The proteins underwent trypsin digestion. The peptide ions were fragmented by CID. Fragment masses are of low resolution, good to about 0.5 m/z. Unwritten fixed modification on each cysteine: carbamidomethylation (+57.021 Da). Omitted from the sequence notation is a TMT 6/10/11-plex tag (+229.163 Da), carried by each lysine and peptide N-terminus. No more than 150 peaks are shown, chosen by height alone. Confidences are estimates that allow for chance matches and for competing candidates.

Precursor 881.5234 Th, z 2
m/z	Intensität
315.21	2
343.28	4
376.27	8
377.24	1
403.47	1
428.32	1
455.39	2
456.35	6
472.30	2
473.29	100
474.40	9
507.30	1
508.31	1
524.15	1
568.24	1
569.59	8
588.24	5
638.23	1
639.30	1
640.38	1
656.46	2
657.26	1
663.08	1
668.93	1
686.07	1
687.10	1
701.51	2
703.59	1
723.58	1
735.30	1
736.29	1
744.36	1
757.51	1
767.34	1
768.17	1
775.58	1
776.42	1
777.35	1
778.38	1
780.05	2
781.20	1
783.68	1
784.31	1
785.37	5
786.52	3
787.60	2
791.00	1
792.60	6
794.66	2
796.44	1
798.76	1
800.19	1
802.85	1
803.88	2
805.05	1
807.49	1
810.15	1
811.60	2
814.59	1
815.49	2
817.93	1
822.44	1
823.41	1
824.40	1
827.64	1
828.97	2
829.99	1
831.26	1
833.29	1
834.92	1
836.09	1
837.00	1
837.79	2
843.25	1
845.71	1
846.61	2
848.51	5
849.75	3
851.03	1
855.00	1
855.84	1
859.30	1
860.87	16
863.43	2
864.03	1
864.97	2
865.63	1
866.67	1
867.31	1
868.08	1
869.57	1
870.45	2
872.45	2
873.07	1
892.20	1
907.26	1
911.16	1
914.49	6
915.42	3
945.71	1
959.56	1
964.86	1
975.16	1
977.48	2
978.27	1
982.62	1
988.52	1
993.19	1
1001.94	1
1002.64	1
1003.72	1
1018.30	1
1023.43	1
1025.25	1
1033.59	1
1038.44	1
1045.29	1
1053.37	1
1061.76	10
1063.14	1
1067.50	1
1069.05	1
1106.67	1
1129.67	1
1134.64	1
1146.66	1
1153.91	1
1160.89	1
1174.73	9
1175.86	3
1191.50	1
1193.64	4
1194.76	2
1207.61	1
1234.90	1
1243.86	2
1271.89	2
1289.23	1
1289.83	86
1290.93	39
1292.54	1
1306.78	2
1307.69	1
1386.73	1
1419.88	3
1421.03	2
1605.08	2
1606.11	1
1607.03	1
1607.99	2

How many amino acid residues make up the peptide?
11 residues in total.

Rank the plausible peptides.
IILSEEFIDPK
How sure: confident
Also possible: none in contention

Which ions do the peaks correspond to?
b1 at 343.28 | y1 at 376.27 | y1 13C at 377.24 | y2 at 473.29 | y2 13C at 474.40 | b3 at 569.59 | y3 at 588.24 | y4 at 701.51 | b5 at 785.37 | y5 at 848.51 | precursor-H2O^2+ at 872.45 | b6 at 914.49 | b6 13C at 915.42 | b7 at 1061.76 | b8 at 1174.73 | b8 13C at 1175.86 | y8 at 1193.64 | y8 13C at 1194.76 | b9 at 1289.83 | b9 13C at 1290.93 | y10 at 1419.88 | y10 13C at 1421.03

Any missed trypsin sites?
No site was missed.

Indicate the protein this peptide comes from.
Vang-like protein 1 (VANGL1, Q8TAA9), residues 500 to 510.

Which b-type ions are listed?
b1, b3, b5, b6, b7, b8 and b9.